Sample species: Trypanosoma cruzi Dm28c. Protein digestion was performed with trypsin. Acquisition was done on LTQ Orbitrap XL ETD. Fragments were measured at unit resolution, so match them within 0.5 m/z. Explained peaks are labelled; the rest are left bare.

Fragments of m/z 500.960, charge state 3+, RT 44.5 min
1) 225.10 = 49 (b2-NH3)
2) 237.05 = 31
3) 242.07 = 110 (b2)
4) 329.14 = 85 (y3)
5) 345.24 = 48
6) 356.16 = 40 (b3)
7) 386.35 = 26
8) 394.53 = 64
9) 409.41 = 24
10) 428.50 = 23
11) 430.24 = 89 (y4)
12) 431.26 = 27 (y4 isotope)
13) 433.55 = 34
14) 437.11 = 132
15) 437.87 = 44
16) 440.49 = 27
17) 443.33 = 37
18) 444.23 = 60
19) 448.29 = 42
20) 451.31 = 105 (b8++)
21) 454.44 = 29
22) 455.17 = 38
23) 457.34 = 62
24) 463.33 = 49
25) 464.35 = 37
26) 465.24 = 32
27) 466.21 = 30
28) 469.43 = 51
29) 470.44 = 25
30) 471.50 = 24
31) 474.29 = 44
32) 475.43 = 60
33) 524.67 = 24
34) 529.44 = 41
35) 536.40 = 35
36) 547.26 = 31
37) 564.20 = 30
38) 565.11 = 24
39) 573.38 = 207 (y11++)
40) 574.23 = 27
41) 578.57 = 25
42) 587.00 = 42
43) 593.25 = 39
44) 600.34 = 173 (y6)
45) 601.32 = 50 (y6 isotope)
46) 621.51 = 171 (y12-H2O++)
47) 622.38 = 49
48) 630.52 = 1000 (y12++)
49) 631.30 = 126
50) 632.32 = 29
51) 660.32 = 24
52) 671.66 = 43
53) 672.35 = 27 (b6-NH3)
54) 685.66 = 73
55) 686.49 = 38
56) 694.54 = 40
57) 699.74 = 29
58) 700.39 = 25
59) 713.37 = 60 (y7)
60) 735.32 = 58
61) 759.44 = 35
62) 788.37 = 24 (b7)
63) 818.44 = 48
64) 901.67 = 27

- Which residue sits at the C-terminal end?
  R = arginine.

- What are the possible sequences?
  LQNPVHVLVATPGR, 99%